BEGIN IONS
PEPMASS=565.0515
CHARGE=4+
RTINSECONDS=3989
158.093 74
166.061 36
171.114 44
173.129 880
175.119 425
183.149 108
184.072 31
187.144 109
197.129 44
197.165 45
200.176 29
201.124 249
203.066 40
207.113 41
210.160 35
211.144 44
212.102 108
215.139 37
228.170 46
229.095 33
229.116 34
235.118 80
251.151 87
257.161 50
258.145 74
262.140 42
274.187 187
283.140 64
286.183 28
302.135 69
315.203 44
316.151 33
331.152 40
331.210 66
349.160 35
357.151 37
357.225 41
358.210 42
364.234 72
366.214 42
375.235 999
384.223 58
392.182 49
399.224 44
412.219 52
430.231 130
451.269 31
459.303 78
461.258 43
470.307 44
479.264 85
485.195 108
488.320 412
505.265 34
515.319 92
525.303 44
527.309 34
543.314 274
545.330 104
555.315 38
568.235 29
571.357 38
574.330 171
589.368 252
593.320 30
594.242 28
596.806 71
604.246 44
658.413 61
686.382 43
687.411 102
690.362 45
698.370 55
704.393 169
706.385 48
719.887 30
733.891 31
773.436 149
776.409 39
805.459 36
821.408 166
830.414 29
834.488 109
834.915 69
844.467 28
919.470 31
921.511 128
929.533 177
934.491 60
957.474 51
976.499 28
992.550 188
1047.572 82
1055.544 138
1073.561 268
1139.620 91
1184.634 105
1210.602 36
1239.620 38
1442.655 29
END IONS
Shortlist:
1) KVSDLYDLIHPNASDTLTVR	0.99
Chemical formula: C99H161N27O33; Calculated mass: 2256.1750 Da; Precursor error: +0.8 ppm; Matched intensity: 71%; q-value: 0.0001; Residues whose order the peaks leave open: K1-V2
Peak labels: y3 (375.235), int(TV-CO) (173.129), y1 (175.119), y4 (488.320), b5 (543.314), y10 (1073.561), y5 (589.368), int(TV) (201.124), y2 (274.187), y6 (704.393), b7 (821.408), y10-H2O (1055.544), b4 (430.231), int(TL-CO) (187.144), int(PN) (212.102), b10 (1184.634), a5 (515.319), int(IH) (251.151), int(DLIH) (479.264), b9 (1047.572), int(HP) (235.118), y1-NH3 (158.093), int(LIH) (364.234), y11-H2O 2+ (596.806), int(VSD) (302.135), b15 2+ (834.915), int(PNA) (283.140), b8 (934.491), b12 2+ (698.370), b4-H2O (412.219), y2-NH3 (257.161), int(DLY) (392.182), b6 (706.385), b2 (228.170), int(TL-H2O) (197.129), y4-H2O (470.307), b2-NH3 (211.144), b5-H2O (525.303), b3 (315.203), y6-H2O (686.382), y3-NH3 (358.210), y3-H2O (357.225), int(SD) (203.066), y14 2+ (776.409), y5-H2O (571.357), int(TL) (215.139), b2-H2O (210.160), int(HPN) (349.160), int(LYDL) (505.265), int(DL) (229.116), int(SDL) (316.151), b13 2+ (733.891), a2 (200.176), y5-H2O 2+ (286.183), y9 (976.499)

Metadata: The peptides result from digestion with trypsin. Instrument used: Q Exactive. Fragmentation used: HCD.